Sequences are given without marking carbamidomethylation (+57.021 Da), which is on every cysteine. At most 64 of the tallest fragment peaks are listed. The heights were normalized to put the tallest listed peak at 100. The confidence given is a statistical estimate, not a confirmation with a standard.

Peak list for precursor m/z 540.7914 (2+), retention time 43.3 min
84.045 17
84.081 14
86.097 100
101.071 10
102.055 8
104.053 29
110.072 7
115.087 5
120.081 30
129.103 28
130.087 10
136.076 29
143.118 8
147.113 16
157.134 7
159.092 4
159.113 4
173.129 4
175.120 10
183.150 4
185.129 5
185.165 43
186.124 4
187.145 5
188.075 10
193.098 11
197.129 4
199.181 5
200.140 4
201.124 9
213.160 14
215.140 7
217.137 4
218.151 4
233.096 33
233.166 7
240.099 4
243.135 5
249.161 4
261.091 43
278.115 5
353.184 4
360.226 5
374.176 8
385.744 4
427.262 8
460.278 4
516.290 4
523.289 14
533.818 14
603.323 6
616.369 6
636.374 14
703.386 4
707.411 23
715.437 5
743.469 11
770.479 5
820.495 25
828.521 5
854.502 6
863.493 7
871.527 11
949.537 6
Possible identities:
#1 MELAIYNVK 99%
Mods: none
Monoisotopic mass: 1079.5685 Da
Precursor mass error: -0.2 ppm
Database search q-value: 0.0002
Order taken from the database: N7-V8
Fragment matches:
ion	m/z
immonium L/I	86.097
b2	261.091
a2	233.096
immonium Y	136.076
immonium M	104.053
y1-H2O	129.103
y7	820.495
y6	707.411
immonium E-H2O	84.045
y1	147.113
y4	523.289
immonium K-NH3	84.081
y5	636.374
y1-NH3	130.087
immonium E	102.055
b3	374.176
internal LA-CO	157.134
internal EL-CO	215.140
y8	949.537
y3	360.226
internal LA	185.129
internal EL	243.135
internal YN	278.115

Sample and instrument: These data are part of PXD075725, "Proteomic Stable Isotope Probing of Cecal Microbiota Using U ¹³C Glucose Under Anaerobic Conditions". Recorded for this sample: organism: mouse cecal microbiota; treatment: 100% U-13C glucose labelling; medium: deoxygenated M9 medium with 0.3 g/L sodium thioglycolate; setting: anaerobic incubation. Protease used: trypsin. The instrument in this experiment was Orbitrap Fusion Lumos; ions were fragmented by HCD.